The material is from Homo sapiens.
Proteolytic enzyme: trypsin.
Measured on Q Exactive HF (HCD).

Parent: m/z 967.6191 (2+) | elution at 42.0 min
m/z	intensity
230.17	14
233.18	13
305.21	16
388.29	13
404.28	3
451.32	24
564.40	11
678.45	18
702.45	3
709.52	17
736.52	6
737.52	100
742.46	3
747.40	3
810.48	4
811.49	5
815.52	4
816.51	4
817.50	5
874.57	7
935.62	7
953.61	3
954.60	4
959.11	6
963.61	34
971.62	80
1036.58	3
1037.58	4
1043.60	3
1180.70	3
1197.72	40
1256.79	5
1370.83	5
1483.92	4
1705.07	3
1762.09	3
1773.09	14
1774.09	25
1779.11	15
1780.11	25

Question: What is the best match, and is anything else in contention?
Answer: (tmtpro)-K(tmtpro)PEPPVNLK(tmtpro), probability 0.99

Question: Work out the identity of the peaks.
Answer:
305.21  cleaved tag
451.32  y1+
564.40  y2+
678.45  y3+
709.52  a1+
737.52  b1+
742.46  b8++
874.57  y5+
935.62  a3+
954.60  y6-NH3+
959.11  prec-NH3++
963.61  b3+
971.62  y6+
1180.70  y8-NH3+
1197.72  y8+
1256.79  b6+
1370.83  b7+
1483.92  b8+

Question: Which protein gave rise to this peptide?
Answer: C-Jun-amino-terminal kinase-interacting protein 4 (SPAG9, O60271), residues 569 to 577.

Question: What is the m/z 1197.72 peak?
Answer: The peak at m/z 1197.72 is the ion y8+, which here means the last 8 residues (PEPPVNLK), charge 1+.

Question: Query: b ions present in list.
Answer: b1, b3, b6, b7 and b8.